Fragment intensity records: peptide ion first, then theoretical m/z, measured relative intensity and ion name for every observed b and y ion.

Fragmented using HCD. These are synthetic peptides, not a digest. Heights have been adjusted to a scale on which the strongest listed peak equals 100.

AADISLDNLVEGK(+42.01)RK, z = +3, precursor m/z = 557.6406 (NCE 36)
143.081 63 b2
147.113 20 y1
258.108 79 b3
303.214 4 y2
379.730 4 y6^2+
436.272 3 y7^2+
473.319 3 y3
493.293 28 y8^2+
530.341 51 y4
550.807 26 y9^2+
607.349 28 y10^2+
650.865 77 y11^2+
659.383 85 y5
707.407 17 y12^2+
758.452 100 y6
764.920 24 y13^2+
800.439 4 y14^2+
871.536 29 y7
985.579 42 y8
1100.606 54 y9
1213.690 12 y10
1300.722 21 y11

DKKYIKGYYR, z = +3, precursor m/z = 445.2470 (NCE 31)
175.119 16 y1
244.129 7 b2
338.182 11 y2
343.685 14 y5^2+
372.224 5 b3
388.737 14 b6^2+
400.227 4 y6^2+
417.248 3 b7^2+
481.758 14 y7^2+
501.246 12 y3
535.287 9 b4
545.806 41 y8^2+
558.267 100 y4
609.853 3 y9^2+
648.372 9 b5
686.362 24 y5
799.446 8 y6
962.509 5 y7

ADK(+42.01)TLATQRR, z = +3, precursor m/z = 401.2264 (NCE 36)
175.119 43 y1
187.071 10 b2
230.143 2 y3^2+
280.667 7 y4^2+
316.185 22 y5^2+
331.220 2 y2
357.177 6 b3
372.727 42 y6^2+
423.251 100 y7^2+
459.279 2 y3
508.304 61 y8^2+
560.326 7 y4
565.817 42 y9^2+
631.363 12 y5
744.448 5 y6
845.495 2 y7

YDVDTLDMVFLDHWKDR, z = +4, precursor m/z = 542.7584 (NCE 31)
175.119 10 y1
279.098 8 b2
290.146 2 y2
371.193 10 y5^2+
372.858 2 y8^3+
378.166 3 b3
405.880 2 y9^3+
418.241 3 y3
428.707 10 y6^2+
485.249 18 y7^2+
493.193 8 b4
558.783 100 y8^2+
559.280 53 y13^3+
594.241 15 b5
604.320 8 y4
608.317 45 y9^2+
673.837 23 y10^2+
707.325 4 b6
731.351 39 y11^2+
741.379 10 y5
787.893 3 y12^2+
822.352 14 b7
838.417 5 y13^2+
856.406 9 y6
895.930 6 y14^2+
953.392 3 b8
969.490 4 y7
1116.558 4 y8

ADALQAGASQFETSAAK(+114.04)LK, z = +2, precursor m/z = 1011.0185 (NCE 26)
258.108 42 b3
260.197 16 y2
371.193 30 b4
499.251 34 b5
502.335 18 y3
570.288 39 b6
573.372 20 y4
627.310 16 b7
698.347 23 b8
731.441 11 y6
761.897 15 y14^2+
785.379 9 b9
825.926 37 y15^2+
832.489 27 y7
882.468 16 y16^2+
917.987 15 y17^2+
961.531 27 y8
1060.506 11 b11
1108.600 41 y9
1236.658 30 y10
1323.690 85 y11
1394.727 33 y12
1451.749 100 y13
1522.786 75 y14
1650.845 18 y15

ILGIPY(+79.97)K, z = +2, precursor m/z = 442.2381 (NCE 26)
227.175 25 b2
284.197 14 b3
385.696 3 y6^2+
390.142 2 y2
397.281 1 b4
487.195 100 y3
600.279 4 y4
657.301 85 y5
770.385 22 y6

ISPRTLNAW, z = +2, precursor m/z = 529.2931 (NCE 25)
201.123 49 b2
205.097 61 y1
276.134 28 y2
390.177 4 y3
391.730 4 b7^2+
427.248 6 b8^2+
429.235 63 y7^2+
454.277 2 b4
472.751 7 y8^2+
555.325 2 b5
668.409 12 b6
760.410 2 y6
782.452 32 b7
853.489 77 b8
857.463 100 y7
944.495 24 y8

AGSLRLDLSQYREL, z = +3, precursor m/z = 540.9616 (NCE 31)
129.066 17 b2
132.102 5 y1
216.098 13 b3
261.145 2 y2
290.658 2 y4^2+
354.687 2 y5^2+
357.201 9 b7^2+
398.203 5 y6^2+
413.743 6 b8^2+
417.246 16 y3
457.259 9 b9^2+
485.283 5 b5
580.309 83 y4
598.367 4 b6
646.852 11 y10^2+
680.870 4 b12^2+
703.394 19 y11^2+
708.367 63 y5
713.394 69 b7
745.392 10 b13^2+
746.910 71 y12^2+
775.420 100 y13^2+
795.400 53 y6
826.478 33 b8
908.484 6 y7
913.510 13 b9
1023.511 3 y8

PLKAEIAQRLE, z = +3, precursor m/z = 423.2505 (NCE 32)
148.060 12 y1
211.144 8 b2
326.705 3 b6^2+
339.239 6 b3
410.276 9 b4
417.246 17 y3
504.303 4 b9^2+
529.304 9 y9^2+
539.319 13 b5
545.304 56 y4
585.846 3 y10^2+
616.341 100 y5
652.403 3 b6
729.425 16 y6
858.468 7 y7
929.505 20 y8

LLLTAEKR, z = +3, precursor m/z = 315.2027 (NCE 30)
175.119 25 y1
227.175 12 b2
252.150 8 y4^2+
302.674 23 y5^2+
303.214 35 y2
359.216 11 y6^2+
415.758 2 y7^2+
432.257 16 y3
503.294 46 y4
604.341 100 y5
717.425 14 y6

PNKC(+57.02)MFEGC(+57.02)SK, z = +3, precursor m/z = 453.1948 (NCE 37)
147.113 27 y1
212.103 23 b2
234.145 64 y2
250.618 8 b4^2+
340.198 14 b3
364.158 2 y6^2+
389.672 2 b6^2+
394.175 32 y3
451.197 100 y4
500.229 17 b4
573.741 3 y9^2+
580.240 63 y5
631.269 6 b5
727.308 41 y6
858.348 19 y7
1018.379 18 y8

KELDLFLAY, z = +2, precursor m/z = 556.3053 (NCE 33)
182.081 100 y1
253.118 42 y2
258.145 4 b2
366.202 1 y3
371.229 9 b3
373.708 2 b6^2+
486.256 10 b4
599.340 52 b5
746.408 81 b6
859.492 46 b7
930.529 22 b8

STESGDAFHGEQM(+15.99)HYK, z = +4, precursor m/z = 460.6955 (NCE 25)
147.113 7 y1
189.087 77 b2
310.176 14 y2
318.130 5 b3
349.156 7 y8^3+
361.668 5 y5^2+
398.178 2 y9^3+
421.857 14 y10^3+
447.235 7 y3
454.700 16 y7^2+
460.200 18 y11^3+
479.207 45 y12^3+
508.217 100 y13^3+
523.230 41 y8^2+
551.232 7 y14^3+
584.914 7 y15^3+
594.270 5 y4
596.764 48 y9^2+
632.282 66 y10^2+
689.796 50 y11^2+
718.307 93 y12^2+
722.329 2 y5
761.823 64 y13^2+
826.344 2 y14^2+
908.393 9 y7

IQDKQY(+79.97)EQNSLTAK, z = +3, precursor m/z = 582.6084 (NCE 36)
147.113 61 y1
218.150 66 y2
242.150 31 b2
319.198 100 y3
357.177 8 b3
428.684 9 b6^2+
432.282 30 y4
485.272 5 b4
493.205 3 b7^2+
519.314 50 y5
613.330 19 b5
631.277 2 y10^2+
633.357 58 y6
657.772 3 b10^2+
695.324 26 y11^2+
752.838 25 y12^2+
761.415 25 y7
800.356 11 b13^2+
856.360 10 b6
890.458 21 y8
985.403 11 b7
1133.487 21 y9
1227.504 2 b9
1261.546 8 y10